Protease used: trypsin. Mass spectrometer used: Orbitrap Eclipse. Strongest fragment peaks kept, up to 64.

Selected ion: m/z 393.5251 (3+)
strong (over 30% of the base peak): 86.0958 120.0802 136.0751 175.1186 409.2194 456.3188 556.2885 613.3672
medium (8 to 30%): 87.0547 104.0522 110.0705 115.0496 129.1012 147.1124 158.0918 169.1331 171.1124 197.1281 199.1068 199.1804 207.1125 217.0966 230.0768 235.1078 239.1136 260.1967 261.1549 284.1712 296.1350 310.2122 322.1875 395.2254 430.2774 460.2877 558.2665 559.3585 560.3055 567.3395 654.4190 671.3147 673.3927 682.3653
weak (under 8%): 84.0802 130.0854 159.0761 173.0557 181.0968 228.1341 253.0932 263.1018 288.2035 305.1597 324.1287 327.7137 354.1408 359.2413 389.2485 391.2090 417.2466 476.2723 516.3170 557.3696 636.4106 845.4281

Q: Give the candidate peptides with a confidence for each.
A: FDAYDHAALR
Reliability: firm, 99%

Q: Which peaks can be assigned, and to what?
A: 175.12 is y(1), 288.20 is y(2), 359.24 is y(3), 430.28 is y(4), 567.34 is y(5), 284.17 is y(5)^2, 682.37 is y(6), 845.43 is y(7), 263.10 is b(2), 158.09 is y(1)-17, 235.11 is a(2), 324.13 is internal-DHA, 86.10 is L/I immonium, 110.07 is H immonium, 120.08 is F immonium, 136.08 is Y immonium
Probable co-eluting peptide: GGDFSFR, 2+, precursor 393.18. Ions: 115.05 is b(2), 230.08 is b(3), 322.19 is y(2), 409.22 is y(3), 556.29 is y(4), 671.31 is y(5)